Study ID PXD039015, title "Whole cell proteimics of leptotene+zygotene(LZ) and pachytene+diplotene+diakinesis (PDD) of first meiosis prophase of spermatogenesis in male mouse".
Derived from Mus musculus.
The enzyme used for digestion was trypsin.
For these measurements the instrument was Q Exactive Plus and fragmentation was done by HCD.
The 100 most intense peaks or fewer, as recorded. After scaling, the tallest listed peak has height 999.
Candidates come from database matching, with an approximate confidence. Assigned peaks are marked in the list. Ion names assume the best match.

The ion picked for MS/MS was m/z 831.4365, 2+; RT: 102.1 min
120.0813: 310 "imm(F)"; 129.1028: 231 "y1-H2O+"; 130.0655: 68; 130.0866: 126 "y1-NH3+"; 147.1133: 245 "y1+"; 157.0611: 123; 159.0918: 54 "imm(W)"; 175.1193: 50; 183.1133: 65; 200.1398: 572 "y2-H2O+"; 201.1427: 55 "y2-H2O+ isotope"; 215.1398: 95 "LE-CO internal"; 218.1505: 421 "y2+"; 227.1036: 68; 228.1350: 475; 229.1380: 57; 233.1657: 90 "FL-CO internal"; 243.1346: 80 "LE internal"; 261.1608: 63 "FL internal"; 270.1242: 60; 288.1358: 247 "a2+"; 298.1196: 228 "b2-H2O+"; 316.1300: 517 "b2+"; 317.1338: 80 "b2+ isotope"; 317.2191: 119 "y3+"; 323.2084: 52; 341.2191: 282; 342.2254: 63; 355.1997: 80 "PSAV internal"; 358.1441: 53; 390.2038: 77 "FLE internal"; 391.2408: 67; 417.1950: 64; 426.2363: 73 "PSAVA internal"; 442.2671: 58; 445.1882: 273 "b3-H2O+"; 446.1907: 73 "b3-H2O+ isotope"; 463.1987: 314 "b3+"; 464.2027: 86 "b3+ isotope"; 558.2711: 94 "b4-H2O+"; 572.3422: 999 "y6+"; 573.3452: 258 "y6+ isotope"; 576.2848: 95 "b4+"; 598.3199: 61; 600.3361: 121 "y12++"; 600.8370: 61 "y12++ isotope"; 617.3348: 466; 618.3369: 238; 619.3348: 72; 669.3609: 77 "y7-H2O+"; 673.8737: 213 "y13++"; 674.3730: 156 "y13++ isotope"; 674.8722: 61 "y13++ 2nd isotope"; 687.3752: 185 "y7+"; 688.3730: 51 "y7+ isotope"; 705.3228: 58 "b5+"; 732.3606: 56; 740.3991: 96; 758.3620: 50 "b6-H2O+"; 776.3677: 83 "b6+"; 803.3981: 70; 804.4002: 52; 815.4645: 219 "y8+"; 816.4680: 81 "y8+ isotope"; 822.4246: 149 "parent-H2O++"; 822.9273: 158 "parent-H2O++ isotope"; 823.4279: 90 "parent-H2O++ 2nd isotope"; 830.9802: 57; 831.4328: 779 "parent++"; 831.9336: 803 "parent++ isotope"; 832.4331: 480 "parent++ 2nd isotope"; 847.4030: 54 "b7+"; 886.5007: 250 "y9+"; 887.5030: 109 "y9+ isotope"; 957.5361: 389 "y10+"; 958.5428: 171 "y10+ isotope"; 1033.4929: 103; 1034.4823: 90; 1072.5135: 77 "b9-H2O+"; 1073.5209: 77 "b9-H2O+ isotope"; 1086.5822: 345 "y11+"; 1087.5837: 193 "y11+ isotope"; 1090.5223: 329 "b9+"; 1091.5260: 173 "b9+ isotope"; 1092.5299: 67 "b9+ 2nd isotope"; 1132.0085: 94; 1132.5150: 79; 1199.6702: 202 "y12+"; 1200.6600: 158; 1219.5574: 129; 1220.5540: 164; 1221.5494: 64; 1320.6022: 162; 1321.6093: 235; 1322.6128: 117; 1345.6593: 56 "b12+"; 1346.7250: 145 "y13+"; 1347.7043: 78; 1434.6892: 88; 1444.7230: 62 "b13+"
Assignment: EWFLEAAKDPSAVAK
Reliability: almost certain
Modified residues: none
Precursor error: +7.4 ppm
Intensity explained: 74%
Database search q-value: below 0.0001
Looks chimeric with: NLLTGETEADPEMIK (2+), giving b2+ (228.1350), b3+ (341.2191), y3+ (391.2408), b4+ (442.2671), y5+ (617.3348), y6+ (732.3606), y7+ (803.3981), y9+ (1033.4929), y11+ (1219.5574), y12+ (1320.6022)